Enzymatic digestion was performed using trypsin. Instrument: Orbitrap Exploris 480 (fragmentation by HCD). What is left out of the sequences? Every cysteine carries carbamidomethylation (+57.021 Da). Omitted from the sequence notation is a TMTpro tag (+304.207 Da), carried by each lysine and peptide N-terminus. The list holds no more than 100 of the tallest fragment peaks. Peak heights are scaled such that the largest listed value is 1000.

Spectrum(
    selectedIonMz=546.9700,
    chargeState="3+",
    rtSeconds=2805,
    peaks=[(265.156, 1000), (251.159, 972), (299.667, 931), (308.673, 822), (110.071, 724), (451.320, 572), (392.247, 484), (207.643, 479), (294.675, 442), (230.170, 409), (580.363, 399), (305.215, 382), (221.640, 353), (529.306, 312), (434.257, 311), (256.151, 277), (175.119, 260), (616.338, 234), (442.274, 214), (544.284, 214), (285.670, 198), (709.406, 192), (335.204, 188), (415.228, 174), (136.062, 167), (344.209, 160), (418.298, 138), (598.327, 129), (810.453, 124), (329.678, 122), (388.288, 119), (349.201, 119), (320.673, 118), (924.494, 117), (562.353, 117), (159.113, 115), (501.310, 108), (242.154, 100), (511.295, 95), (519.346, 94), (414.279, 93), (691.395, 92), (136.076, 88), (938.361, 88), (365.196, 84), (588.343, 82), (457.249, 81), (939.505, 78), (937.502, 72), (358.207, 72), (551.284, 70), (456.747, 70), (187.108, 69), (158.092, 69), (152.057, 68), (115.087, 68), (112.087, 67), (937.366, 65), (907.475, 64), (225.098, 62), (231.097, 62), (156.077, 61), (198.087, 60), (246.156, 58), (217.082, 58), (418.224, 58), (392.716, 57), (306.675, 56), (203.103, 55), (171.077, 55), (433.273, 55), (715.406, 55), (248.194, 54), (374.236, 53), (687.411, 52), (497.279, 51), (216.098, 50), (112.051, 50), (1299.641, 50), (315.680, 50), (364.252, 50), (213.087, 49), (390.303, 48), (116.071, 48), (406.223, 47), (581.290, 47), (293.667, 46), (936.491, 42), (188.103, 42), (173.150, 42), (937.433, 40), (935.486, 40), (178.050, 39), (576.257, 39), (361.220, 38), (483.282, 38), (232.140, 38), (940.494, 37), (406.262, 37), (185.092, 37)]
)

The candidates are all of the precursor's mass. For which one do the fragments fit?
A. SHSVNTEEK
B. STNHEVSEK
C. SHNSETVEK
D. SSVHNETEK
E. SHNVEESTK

SHSVNTEEK, candidate A. Counting the matched b and y ions gives 13 for A, 3 for B, 5 for C, 8 for D and 4 for E.

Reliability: 0.99
Interpreted peaks: 110.071 -> immonium H, 159.113 -> int SV-CO, 187.108 -> int SV, 188.103 -> int NT-CO, 198.087 -> int NT-H2O, 203.103 -> int TE-CO, 213.087 -> int TE-H2O, 216.098 -> int NT, 225.098 -> int HS, 231.097 -> int TE, 256.151 -> b2-H2O++, 265.156 -> b2++, 299.667 -> b3-H2O++, 305.215 -> cleaved tag, 308.673 -> b3++, 349.201 -> b4-H2O++, 358.207 -> b4++, 364.252 -> a1, 392.247 -> b1, 406.223 -> b5-H2O++, 415.228 -> b5++, 451.320 -> y1, 456.747 -> b6-H2O++, 457.249 -> b6-H2O++ 13C, 501.310 -> a2, 511.295 -> b2-H2O, 529.306 -> b2, 562.353 -> y2-H2O, 580.363 -> y2, 588.343 -> a3, 598.327 -> b3-H2O, 616.338 -> b3, 687.411 -> a4, 691.395 -> y3-H2O, 709.406 -> y3, 715.406 -> b4, 810.453 -> y4, 907.475 -> y5-NH3, 924.494 -> y5